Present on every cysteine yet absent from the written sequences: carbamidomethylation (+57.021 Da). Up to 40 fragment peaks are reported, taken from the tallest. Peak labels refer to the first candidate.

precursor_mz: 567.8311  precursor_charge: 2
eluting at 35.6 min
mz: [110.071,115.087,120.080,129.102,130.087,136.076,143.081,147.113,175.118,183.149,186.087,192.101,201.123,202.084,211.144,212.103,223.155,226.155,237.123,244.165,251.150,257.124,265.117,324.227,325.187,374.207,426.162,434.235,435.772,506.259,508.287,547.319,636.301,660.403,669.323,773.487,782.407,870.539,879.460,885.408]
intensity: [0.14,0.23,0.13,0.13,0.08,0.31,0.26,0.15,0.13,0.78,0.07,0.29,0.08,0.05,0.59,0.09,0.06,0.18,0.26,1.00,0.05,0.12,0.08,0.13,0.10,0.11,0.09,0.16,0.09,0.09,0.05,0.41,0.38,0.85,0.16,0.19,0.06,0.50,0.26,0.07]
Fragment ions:
175.118	y1
434.235	y4
547.319	y5
660.403	y6
773.487	y7
870.539	y8
435.772	y8²⁺
265.117	b2
237.123	a2
324.227	PII internal
136.076	imm. Y
Peptide call: YTPIIITSAR
Reliability: 0.99
Not ruled out: n/a
Calculated monoisotopic mass: 1133.6445 Da
Explained intensity: 35%
Cleavages seen: 6 of 9
Residues whose order the peaks leave open: Y1-T2, T7-A9

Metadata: Proteins were proteolysed with trypsin. Precursors were fragmented using HCD; instrument: Q Exactive.